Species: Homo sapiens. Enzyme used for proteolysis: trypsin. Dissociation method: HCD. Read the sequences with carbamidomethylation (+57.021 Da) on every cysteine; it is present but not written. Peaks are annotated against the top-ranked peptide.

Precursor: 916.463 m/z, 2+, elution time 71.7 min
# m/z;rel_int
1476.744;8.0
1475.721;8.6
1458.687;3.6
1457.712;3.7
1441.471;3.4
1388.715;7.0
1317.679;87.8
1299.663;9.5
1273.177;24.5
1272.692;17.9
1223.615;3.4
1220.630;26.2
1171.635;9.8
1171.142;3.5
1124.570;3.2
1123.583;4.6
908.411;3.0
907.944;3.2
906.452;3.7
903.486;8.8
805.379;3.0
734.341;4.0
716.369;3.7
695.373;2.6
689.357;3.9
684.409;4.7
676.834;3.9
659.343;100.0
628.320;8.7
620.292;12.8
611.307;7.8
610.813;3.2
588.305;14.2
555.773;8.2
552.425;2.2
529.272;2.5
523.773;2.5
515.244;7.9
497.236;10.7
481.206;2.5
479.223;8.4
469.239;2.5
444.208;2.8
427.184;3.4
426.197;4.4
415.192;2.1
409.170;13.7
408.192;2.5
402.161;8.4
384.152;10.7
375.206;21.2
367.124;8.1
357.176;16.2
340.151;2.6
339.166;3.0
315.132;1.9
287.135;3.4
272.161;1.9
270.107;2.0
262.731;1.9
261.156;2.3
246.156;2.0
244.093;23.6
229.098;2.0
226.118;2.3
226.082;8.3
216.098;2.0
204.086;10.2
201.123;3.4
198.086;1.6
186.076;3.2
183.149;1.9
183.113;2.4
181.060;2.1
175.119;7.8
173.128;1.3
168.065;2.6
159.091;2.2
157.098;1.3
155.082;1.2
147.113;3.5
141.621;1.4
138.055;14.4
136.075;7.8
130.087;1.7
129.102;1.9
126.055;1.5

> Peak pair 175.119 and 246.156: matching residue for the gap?
A residue mass of 71.037, that of alanine (A), matches the observed gap of 71.037.

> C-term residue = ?
The residue is arginine (R).

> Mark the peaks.
y1 (175.119), y2 (246.156), y5 (588.305), y6 (689.357), y8 (903.486), y10 (1123.583), y11 (1220.630), y11²⁺ (610.813), y12 (1317.679), y12²⁺ (659.343), y13 (1388.715), b2 (244.093), b3 (357.176), b4 (444.208), b5 (515.244), y12-H2O (1299.663), b2-H2O (226.082), b3-H2O (339.166), b3-NH3 (340.151), b4-H2O (426.197), b4-NH3 (427.184), b5-H2O (497.236), a2 (216.098), p-NH3²⁺ (907.944), PG internal (155.082), LS-CO internal (173.128), LS-H2O internal (183.113), LS internal (201.123), LSA internal (272.161), imm(Y) (136.075)

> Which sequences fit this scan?
  QDLSAPPGYTLTENVAR [high]

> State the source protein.
Microtubule cross-linking factor 1 (MTCL1, Q9Y4B5), residues 1835 to 1851.

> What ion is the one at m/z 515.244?
It is b5 at m/z 515.244: the first 5 residues (QDLSA), charge 1+.

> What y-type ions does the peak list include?
y1, y2, y5, y6, y8, y10, y11, y12 and y13.